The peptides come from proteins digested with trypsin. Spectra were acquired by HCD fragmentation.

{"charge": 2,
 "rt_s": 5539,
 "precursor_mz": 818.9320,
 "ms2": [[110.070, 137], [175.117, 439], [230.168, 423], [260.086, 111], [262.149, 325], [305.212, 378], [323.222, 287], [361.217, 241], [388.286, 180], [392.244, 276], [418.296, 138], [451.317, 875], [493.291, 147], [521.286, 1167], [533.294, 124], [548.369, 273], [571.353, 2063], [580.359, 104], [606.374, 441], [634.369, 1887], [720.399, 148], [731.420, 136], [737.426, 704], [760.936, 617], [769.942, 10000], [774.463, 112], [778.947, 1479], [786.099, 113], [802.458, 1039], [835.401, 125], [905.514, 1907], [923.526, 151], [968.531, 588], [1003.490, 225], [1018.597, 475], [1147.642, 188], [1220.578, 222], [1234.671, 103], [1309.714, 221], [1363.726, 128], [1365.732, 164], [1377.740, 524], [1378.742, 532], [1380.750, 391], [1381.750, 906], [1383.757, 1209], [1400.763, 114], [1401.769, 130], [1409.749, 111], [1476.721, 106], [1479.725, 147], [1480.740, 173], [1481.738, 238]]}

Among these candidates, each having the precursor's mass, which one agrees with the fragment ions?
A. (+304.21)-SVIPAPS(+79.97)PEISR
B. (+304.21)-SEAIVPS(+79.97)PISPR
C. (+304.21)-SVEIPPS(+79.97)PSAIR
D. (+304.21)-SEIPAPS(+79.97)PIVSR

D, namely (+304.21)-SEIPAPS(+79.97)PIVSR. Per candidate, the matched b and y ions number 3 for A, 3 for B, 2 for C and 11 for D.

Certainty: 99%
Marked peaks: 769.942 [parent-H3PO4++] | 571.353 [y5+] | 905.514 [y9-H3PO4+] | 634.369 [b3+] | 521.286 [b2+] | 802.458 [b5+] | 737.426 [y7-H3PO4+] | 968.531 [b7-H3PO4+] | 1018.597 [y10-H3PO4+] | 606.374 [a3+] | 175.117 [y1+] | 305.212 [tag ion] | 262.149 [y2+] | 392.244 [b1+] | 361.217 [y3+] | 1003.490 [y9+] | 1147.642 [y11-H3PO4+] | 493.291 [a2+] | 731.420 [b4+] | 835.401 [y7+] | 774.463 [a5+]